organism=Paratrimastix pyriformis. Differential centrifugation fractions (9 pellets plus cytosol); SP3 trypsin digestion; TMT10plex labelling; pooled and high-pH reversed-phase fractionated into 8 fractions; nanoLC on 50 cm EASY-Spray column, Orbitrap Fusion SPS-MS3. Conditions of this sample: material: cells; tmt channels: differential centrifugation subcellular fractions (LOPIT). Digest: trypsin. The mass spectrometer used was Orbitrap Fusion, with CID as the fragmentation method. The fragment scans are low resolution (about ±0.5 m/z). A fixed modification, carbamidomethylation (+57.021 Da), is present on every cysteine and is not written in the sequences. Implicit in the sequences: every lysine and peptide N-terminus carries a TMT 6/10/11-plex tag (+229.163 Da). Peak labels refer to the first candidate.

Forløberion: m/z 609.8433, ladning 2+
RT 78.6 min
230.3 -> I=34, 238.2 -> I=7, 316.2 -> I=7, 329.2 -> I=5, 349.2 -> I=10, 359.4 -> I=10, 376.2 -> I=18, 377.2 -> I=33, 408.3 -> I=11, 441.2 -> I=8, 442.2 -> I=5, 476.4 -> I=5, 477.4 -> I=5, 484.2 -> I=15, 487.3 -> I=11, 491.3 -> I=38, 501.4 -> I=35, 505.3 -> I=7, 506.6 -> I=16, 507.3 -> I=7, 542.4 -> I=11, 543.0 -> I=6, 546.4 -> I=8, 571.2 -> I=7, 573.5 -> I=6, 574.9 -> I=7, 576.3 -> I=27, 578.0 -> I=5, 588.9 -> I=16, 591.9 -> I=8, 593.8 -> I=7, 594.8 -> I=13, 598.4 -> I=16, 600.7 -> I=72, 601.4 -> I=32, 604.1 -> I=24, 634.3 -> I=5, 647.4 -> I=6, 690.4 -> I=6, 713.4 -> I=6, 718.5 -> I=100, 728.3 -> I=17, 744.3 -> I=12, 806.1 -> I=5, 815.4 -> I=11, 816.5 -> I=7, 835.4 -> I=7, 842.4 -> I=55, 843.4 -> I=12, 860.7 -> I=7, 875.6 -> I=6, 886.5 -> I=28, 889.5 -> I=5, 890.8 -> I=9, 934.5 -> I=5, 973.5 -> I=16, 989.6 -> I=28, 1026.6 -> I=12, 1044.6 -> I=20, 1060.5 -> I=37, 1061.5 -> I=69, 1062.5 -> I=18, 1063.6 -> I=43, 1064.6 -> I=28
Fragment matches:
501.4  y5
728.3  y7 +IN
842.4  y8 +N
377.2  b1 +F
491.3  b2 +N
718.5  b4 +IN
815.4  b5 +P
886.5  b6 +A
973.5  b7 +S
1044.6  b8 +A
316.2  y3-NH3
484.2  y5-NH3
598.4  y6-NH3
1026.6  b8-H2O
349.2  a1
576.3  a3
600.7  precursor-H2O++
816.5  b5 isotope
843.4  y8 isotope
Proposed peptide: FNINPASAR (99%)
Formula: C51[13C]4H88N15[15N]O15 | Mass error: +0.1 ppm | Share of listed intensity explained: 47% | Neutral mass: 1217.672 Da | Termini: one end was not made by the enzyme | Order not shown by the fragments: I3-N4